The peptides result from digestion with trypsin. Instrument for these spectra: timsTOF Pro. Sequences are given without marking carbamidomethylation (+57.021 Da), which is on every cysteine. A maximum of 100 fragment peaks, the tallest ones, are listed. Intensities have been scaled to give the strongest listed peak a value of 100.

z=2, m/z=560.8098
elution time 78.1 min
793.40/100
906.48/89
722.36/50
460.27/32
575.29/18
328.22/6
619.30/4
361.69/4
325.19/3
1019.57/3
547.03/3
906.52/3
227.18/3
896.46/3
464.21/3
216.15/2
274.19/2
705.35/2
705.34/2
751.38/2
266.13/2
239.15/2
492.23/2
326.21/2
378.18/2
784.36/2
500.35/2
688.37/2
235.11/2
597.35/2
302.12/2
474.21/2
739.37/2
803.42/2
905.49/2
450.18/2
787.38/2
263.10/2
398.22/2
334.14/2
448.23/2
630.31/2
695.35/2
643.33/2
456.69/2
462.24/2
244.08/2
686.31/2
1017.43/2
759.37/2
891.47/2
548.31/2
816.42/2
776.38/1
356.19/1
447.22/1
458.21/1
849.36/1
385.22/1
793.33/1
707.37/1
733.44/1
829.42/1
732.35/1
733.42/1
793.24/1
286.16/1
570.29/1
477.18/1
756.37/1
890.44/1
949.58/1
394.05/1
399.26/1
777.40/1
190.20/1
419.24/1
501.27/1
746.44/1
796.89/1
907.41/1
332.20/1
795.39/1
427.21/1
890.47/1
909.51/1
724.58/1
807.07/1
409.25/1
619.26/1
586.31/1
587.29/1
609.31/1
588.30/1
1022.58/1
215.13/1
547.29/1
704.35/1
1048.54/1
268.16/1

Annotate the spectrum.
ion	m/z
y2	274.19
y3	460.27
y4	575.29
y5	722.36
y5++	361.69
y6	793.40
y7	906.48
y8	1019.57
b3	328.22
b4	399.26
y5-H2O	704.35
y5-NH3	705.34
y6-NH3	776.38
b7-H2O	829.42
internal-LL	227.18
internal-FD-CO	235.11
internal-FD	263.10
internal-LAF	332.20
internal-AFD	334.14
internal-LAFD	447.22

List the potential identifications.
- TLLAFDWVR, 0.99

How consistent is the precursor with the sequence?
The calculated m/z equals 560.8111; accordingly, the error equals -2.3 ppm.

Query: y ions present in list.
y2, y3, y4, y5, y6, y7 and y8.

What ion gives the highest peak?
The peak at m/z 793.40 comes from y6, that is, the last 6 residues (AFDWVR), charge 1+.

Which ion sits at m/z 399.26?
The peak at m/z 399.26 belongs to b4, i.e. the first 4 residues (TLLA), charge 1+.